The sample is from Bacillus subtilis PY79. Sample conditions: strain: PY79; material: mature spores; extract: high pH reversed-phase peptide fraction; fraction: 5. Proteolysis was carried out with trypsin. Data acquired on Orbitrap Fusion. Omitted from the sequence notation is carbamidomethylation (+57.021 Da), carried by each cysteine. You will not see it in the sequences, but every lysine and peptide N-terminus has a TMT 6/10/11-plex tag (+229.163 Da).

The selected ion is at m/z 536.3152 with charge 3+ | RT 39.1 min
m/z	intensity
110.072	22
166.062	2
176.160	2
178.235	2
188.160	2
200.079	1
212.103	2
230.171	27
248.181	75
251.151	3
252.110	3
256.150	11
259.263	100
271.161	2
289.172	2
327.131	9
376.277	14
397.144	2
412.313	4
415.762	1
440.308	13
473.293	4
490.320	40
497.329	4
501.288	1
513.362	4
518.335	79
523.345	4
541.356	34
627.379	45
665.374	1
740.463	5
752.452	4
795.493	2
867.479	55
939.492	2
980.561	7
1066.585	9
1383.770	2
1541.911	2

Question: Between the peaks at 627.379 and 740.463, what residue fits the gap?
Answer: The gap equals 113.084 and corresponds to leucine or isoleucine (L/I), which has a residue mass of 113.084.

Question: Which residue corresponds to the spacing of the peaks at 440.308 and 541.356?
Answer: The difference is 101.048, which corresponds to threonine (T), residue mass 101.048.

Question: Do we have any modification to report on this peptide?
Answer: No, none to report.

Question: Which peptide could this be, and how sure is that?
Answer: {"PLTPNDIHNK": "secure, 99%"}

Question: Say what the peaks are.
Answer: Imm-H 110.072, int. PN 212.103, whole tag 230.171, int. IH 251.151, int. HN 252.110, int. PND 327.131, y1 376.277, a2 412.313, b2 440.308, y2-NH3 473.293, y2 490.320, a3 513.362, b3-H2O 523.345, b3 541.356, y3 627.379, y4 740.463, b5 752.452, b6 867.479, b7 980.561, y7 1066.585

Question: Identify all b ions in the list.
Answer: b2, b3, b5, b6 and b7.

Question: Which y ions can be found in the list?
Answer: y1, y2, y3, y4 and y7.

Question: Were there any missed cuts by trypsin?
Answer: None present.